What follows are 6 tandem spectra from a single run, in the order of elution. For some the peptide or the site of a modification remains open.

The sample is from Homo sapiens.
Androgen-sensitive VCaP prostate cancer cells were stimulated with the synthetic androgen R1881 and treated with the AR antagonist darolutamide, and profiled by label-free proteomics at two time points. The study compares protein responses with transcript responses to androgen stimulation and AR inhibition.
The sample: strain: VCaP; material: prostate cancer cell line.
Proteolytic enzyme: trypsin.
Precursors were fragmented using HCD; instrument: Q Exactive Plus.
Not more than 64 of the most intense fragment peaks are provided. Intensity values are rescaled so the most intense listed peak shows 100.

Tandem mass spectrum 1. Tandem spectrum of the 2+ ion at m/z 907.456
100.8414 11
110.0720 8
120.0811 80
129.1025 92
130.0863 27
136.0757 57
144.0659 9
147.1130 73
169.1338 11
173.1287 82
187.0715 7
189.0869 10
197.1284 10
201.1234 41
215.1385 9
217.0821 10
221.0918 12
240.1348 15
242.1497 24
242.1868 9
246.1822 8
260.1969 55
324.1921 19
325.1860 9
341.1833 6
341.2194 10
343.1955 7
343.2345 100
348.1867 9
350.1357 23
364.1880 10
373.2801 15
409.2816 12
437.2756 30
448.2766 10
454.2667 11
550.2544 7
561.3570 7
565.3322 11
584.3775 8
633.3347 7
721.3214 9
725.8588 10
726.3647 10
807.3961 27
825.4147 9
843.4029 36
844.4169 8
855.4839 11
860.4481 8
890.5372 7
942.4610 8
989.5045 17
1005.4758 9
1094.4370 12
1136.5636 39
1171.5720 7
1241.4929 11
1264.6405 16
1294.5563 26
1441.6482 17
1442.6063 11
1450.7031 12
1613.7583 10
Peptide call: SIYGEKFED[Dehydrated]ENFILK, 70%; alternatively SIYGEKFEDE[Dehydrated]NFILK, 15%; alternatively anything else, 15%
Positional isomers that this scan does not fully resolve.
Annotated peaks under the best match: 120.0811 = immonium F, 129.1025 = y1-H2O, 130.0863 = y1-NH3, 136.0757 = immonium Y, 147.1130 = y1, 173.1287 = a2, 187.0715 = GE internal, 201.1234 = b2, 221.0918 = YG internal, 242.1868 = y2-H2O, 260.1969 = y2, 350.1357 = YGE internal, 364.1880 = b3, 373.2801 = y3, 550.2544 = b5, 721.3214 = b12++, 725.8588 = y12++, 726.3647 = y12++ 13C, 807.3961 = y13++, 825.4147 = b7, 860.4481 = y7, 989.5045 = y8, 1136.5636 = y9, 1264.6405 = y10, 1294.5563 = b11, 1441.6482 = b12, 1450.7031 = y12, 1613.7583 = y13

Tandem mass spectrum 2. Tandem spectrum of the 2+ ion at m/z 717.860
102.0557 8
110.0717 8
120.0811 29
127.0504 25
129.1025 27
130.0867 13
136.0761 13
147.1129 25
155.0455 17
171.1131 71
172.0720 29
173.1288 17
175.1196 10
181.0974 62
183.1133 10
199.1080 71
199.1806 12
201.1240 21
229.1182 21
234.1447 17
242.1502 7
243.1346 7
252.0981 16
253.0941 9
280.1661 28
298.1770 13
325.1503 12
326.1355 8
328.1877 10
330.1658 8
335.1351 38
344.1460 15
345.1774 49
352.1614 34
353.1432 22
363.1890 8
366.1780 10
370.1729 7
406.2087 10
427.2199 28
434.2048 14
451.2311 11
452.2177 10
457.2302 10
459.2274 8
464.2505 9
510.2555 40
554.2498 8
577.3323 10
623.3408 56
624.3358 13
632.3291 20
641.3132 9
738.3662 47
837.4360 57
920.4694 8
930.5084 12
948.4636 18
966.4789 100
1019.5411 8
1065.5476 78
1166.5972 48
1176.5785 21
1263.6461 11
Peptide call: GNPTVEVDLFT[Formyl]SK, 85%; alternatively GNPTVEVDLFTS[Formyl]K, 5%
Positional isomers that this scan does not fully resolve.
Annotated peaks under the best match: 102.0557 = immonium E, 120.0811 = immonium F, 129.1025 = y1-H2O, 130.0867 = y1-NH3, 147.1129 = y1, 155.0455 = b2-NH3, 171.1131 = PT-CO internal, 172.0720 = b2, 173.1288 = TV-CO internal, 181.0974 = PT-H2O internal, 183.1133 = TV-H2O internal, 199.1080 = PT internal, 201.1240 = TV internal, 229.1182 = VE internal, 234.1447 = y2, 252.0981 = b3-NH3, 280.1661 = PTV-H2O internal, 298.1770 = PTV internal, 326.1355 = EVD-H2O internal, 328.1877 = VEV internal, 330.1658 = TVE internal, 344.1460 = EVD internal, 345.1774 = y3-H2O, 352.1614 = b4-H2O, 353.1432 = b4-NH3, 363.1890 = y3, 370.1729 = b4, 427.2199 = PTVE internal, 451.2311 = b5-H2O, 452.2177 = b5-NH3, 457.2302 = EVDL internal, 510.2555 = y4, 623.3408 = y5, 632.3291 = y11++, 641.3132 = PTVEVD internal, 738.3662 = y6, 837.4360 = y7, 948.4636 = y8-H2O, 966.4789 = y8, 1065.5476 = y9, 1166.5972 = y10, 1263.6461 = y11

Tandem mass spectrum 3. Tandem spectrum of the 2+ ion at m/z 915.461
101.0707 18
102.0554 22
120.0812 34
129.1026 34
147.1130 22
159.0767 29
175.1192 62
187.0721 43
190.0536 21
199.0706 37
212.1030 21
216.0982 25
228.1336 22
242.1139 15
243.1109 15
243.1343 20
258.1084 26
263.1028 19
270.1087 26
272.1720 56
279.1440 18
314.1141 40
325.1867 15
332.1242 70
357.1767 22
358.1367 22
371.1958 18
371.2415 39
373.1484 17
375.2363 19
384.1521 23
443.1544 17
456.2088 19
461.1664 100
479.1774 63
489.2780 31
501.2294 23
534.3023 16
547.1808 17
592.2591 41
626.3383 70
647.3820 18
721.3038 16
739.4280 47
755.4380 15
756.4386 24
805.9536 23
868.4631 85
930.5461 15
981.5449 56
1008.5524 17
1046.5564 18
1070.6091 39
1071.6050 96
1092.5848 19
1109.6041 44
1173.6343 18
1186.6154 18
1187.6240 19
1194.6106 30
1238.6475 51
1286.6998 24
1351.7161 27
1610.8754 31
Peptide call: [Formyl]-FSSELEQIELHNSIR, 85%; alternatively anything else, 15%
Annotated peaks: 101.0707 = immonium Q, 102.0554 = immonium E, 120.0812 = immonium F, 175.1192 = y1, 243.1343 = EL internal, 258.1084 = EQ internal, 263.1028 = b2, 332.1242 = b3-H2O, 375.2363 = y3, 461.1664 = b4-H2O, 479.1774 = b4, 489.2780 = y4, 592.2591 = b5, 626.3383 = y5, 721.3038 = b6, 739.4280 = y6, 868.4631 = y7, 981.5449 = y8, 1092.5848 = y9-NH3, 1109.6041 = y9, 1238.6475 = y10

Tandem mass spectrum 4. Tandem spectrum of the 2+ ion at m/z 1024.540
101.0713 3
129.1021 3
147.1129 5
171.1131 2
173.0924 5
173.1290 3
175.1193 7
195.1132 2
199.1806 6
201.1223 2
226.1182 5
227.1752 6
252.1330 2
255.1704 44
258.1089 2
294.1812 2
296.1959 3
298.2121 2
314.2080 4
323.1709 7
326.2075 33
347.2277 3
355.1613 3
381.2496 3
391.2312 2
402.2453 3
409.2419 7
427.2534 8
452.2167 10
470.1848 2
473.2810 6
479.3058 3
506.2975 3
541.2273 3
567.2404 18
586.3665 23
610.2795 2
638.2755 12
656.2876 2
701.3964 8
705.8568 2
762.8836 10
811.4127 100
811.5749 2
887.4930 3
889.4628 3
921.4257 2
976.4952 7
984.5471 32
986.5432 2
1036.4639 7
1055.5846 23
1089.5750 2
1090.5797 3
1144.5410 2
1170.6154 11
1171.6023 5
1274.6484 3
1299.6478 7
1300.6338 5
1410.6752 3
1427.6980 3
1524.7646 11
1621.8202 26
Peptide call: [Formyl]-ILATPPQEDAPSVDIANIR, 85%; alternatively anything else, 15%
Annotated peaks: 101.0713 = immonium Q, 173.0924 = AT internal, 175.1193 = y1, 195.1132 = PP internal, 226.1182 = PQ internal, 227.1752 = a2, 255.1704 = b2, 258.1089 = QE internal, 298.2121 = a3, 323.1709 = PPQ internal, 326.2075 = b3, 355.1613 = PQE internal, 402.2453 = y3, 409.2419 = b4-H2O, 427.2534 = b4, 452.2167 = PPQE internal, 470.1848 = PQED internal, 473.2810 = y4, 506.2975 = b5-H2O, 541.2273 = PQEDA internal, 567.2404 = PPQED internal, 586.3665 = y5, 638.2755 = PPQEDA internal, 701.3964 = y6, 762.8836 = y14++, 811.4127 = y15++, 887.4930 = y8, 984.5471 = y9, 1055.5846 = y10, 1144.5410 = b11-NH3, 1170.6154 = y11, 1299.6478 = y12, 1410.6752 = y13-NH3, 1427.6980 = y13, 1524.7646 = y14, 1621.8202 = y15

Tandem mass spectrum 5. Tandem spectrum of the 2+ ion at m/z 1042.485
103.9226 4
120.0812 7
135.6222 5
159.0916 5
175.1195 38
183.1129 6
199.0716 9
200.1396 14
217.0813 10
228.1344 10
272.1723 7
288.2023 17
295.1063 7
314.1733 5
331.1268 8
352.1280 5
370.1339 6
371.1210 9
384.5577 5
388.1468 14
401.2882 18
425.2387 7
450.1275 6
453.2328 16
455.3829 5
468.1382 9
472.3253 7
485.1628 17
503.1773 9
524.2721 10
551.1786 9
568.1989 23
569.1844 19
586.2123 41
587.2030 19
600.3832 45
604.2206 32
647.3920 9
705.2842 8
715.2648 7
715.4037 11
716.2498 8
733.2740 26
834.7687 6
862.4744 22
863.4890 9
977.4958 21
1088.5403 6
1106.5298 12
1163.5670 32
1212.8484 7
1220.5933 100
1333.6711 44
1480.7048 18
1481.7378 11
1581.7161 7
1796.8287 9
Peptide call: [Formyl]-STNGDTFLGGEDFDQALLR, 80%; alternatively S[Formyl]TNGDTFLGGEDFDQALLR, 5%; alternatively anything else, 15%
Positional isomers that this scan does not fully resolve.
Annotated peaks under the best match: 120.0812 = immonium F, 175.1195 = y1, 199.0716 = b2-H2O, 217.0813 = b2, 228.1344 = LGG internal, 288.2023 = y2, 331.1268 = b3, 370.1339 = b4-H2O, 371.1210 = b4-NH3, 388.1468 = b4, 401.2882 = y3, 472.3253 = y4, 485.1628 = b5-H2O, 503.1773 = b5, 586.2123 = b6-H2O, 587.2030 = b6-NH3, 600.3832 = y5, 604.2206 = b6, 715.4037 = y6, 733.2740 = b7-H2O, 862.4744 = y7, 977.4958 = y8, 1088.5403 = y9-H2O, 1106.5298 = y9, 1163.5670 = y10, 1220.5933 = y11, 1333.6711 = y12

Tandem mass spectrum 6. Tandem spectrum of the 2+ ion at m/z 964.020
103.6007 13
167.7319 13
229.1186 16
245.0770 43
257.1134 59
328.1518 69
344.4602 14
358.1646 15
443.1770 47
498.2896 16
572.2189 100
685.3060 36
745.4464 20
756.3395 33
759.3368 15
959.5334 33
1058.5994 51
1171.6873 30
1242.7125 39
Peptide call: [Formyl]-DLADELALVDVIEDKLK, 90%
Annotated peaks: 229.1186 = a2, 245.0770 = DE internal, 257.1134 = b2, 328.1518 = b3, 443.1770 = b4, 572.2189 = b5, 685.3060 = b6, 745.4464 = y6, 756.3395 = b7, 959.5334 = y8, 1058.5994 = y9, 1171.6873 = y10, 1242.7125 = y11